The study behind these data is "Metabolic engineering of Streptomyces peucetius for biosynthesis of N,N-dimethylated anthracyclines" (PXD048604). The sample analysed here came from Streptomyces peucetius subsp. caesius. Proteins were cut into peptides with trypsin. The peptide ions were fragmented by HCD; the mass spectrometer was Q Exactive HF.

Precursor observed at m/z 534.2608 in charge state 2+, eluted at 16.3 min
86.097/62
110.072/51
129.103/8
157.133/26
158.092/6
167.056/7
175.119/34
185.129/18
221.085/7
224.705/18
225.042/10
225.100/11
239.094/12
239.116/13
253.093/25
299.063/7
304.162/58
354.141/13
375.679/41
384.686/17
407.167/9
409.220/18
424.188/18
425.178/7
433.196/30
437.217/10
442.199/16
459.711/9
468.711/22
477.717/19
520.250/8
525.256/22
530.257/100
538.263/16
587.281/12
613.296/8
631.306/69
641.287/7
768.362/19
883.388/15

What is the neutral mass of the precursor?
1066.507 Da, found by subtracting 1.00728 from the m/z and multiplying the difference by 2.

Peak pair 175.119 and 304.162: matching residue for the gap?
The difference is 129.043, which corresponds to glutamate (E), residue mass 129.043.

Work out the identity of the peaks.
530.257 y4
631.306 y5
86.097 imm. L/I
304.162 y2
110.072 imm. H
375.679 y6-H2O++
175.119 y1
157.133 a2
253.093 internal-DH
468.711 y8-H2O++
525.256 precursor-H2O++
768.362 y6
477.717 y8++
185.129 b2
409.220 a4
384.686 y6++
442.199 y7++
538.263 b5
883.388 y7
354.141 internal-DHT
239.116 internal-HT
225.100 internal-DH-CO
437.217 b4
613.296 y5-H2O
520.250 b5-H2O
425.178 internal-ADHT
158.092 y1-NH3

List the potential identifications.
IADHTPEER
ID confidence: 99%

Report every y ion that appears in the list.
y1, y2, y4, y5, y6, y7 and y8.